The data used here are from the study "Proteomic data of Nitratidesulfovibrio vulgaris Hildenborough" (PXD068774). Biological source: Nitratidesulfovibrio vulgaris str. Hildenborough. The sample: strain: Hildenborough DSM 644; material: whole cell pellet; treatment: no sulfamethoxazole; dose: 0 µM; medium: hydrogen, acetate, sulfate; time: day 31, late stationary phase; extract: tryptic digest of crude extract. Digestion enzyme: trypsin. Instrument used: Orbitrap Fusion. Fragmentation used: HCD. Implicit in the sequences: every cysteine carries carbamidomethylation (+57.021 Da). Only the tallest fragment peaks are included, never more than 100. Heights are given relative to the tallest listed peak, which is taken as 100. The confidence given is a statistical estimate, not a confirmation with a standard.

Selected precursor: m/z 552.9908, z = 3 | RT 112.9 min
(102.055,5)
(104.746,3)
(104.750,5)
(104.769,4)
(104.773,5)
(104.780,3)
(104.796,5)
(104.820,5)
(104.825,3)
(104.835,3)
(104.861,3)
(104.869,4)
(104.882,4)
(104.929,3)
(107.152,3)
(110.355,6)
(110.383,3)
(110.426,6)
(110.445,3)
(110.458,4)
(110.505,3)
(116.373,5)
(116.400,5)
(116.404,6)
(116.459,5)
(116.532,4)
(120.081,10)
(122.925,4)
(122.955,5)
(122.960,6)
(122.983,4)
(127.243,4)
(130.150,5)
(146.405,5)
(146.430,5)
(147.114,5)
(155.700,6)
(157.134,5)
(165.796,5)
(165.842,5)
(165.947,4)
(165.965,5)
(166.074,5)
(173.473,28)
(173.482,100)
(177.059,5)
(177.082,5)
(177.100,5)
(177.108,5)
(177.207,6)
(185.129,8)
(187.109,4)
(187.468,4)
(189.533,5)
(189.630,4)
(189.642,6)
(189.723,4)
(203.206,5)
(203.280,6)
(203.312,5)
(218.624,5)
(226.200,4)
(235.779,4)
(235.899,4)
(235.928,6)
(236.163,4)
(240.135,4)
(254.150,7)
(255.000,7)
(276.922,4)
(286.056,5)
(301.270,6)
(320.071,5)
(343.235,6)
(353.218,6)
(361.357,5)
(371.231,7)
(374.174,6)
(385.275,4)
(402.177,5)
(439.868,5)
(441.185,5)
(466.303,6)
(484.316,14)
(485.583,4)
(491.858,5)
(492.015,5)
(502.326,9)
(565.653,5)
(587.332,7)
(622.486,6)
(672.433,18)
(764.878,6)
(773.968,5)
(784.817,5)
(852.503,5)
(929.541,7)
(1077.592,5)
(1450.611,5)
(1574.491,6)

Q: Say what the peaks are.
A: 102.06 imm(E), 120.08 imm(F), 147.11 y1, 157.13 a2, 185.13 b2, 254.15 b3-H2O, 343.24 a4, 353.22 b4-H2O, 371.23 b4, 466.30 b5-H2O, 484.32 b5, 502.33 y4, 587.33 y10^2+, 672.43 y6, 929.54 y8

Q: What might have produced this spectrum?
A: LASVIPFEQAVELLK - confident, 99%

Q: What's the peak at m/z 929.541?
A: The m/z 929.541 peak is y8, meaning the last 8 residues (EQAVELLK), charge 1+.

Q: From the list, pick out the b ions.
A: b2, b4 and b5.